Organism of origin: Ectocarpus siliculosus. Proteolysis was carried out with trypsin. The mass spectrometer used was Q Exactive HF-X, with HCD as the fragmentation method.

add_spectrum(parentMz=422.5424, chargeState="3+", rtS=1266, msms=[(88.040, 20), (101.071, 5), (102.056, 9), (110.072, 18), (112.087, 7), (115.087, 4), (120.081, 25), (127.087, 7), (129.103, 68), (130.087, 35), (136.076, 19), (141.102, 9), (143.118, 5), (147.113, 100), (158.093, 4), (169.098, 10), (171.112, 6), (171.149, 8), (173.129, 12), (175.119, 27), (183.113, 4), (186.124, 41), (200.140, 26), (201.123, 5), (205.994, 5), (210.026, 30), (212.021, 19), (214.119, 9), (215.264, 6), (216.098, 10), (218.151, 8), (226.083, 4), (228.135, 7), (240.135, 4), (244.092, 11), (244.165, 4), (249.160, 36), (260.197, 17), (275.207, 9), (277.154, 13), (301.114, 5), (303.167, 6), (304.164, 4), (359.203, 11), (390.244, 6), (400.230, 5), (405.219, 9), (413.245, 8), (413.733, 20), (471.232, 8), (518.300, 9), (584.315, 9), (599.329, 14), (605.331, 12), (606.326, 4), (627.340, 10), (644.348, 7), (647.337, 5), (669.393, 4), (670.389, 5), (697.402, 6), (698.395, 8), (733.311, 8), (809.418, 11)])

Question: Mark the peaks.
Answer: {"147.113": "y1", "129.103": "y1-H2O", "186.124": "a2", "130.087": "y1-NH3", "120.081": "imm. F", "605.331": "y6", "809.418": "y8", "244.092": "int GGE", "102.056": "imm. E", "214.119": "b2", "275.207": "y2", "518.300": "y5", "405.219": "y8++", "303.167": "y6++", "301.114": "int NEG", "226.083": "int GGE-H2O"}

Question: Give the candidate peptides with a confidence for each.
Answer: NVNEGFSGGEKK - confident, 99%